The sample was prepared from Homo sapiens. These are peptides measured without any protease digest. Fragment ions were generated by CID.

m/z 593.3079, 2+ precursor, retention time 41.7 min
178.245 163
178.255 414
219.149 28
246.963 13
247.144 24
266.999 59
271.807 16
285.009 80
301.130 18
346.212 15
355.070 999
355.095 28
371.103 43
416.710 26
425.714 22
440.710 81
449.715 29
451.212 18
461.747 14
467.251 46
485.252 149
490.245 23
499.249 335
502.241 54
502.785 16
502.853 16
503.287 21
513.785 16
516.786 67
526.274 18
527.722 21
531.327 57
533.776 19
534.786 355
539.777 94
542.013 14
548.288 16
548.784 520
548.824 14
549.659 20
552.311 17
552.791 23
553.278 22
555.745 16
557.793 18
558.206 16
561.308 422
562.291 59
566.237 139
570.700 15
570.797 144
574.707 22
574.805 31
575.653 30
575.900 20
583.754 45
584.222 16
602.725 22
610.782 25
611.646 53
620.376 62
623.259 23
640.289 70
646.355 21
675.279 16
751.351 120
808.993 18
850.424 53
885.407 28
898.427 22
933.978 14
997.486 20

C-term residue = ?
A, alanine.

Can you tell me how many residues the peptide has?
Residue count: 10.

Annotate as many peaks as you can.
y6+ (620.376), b3+ (451.212), b4+ (566.237), b5+ (623.259), b6+ (751.351), b7+ (898.427), b7++ (449.715), b8+ (997.486), b8++ (499.249), b9++ (548.784), b4-CH4SO+ (502.241), b7-H2O++ (440.710), b8-H2O++ (490.245), b9-H2O++ (539.777), precursor-CH4SO++ (561.308), internal-FVV (346.212)

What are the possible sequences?
RM(+15.99)FDGKFVVA
How sure: almost certain
Other possibilities: -

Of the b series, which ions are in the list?
b3, b4, b5, b6, b7, b8 and b9.

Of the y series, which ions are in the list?
y6.

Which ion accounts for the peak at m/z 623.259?
The m/z 623.259 peak is b5+, meaning the first 5 residues (RMFDG), charge 1+.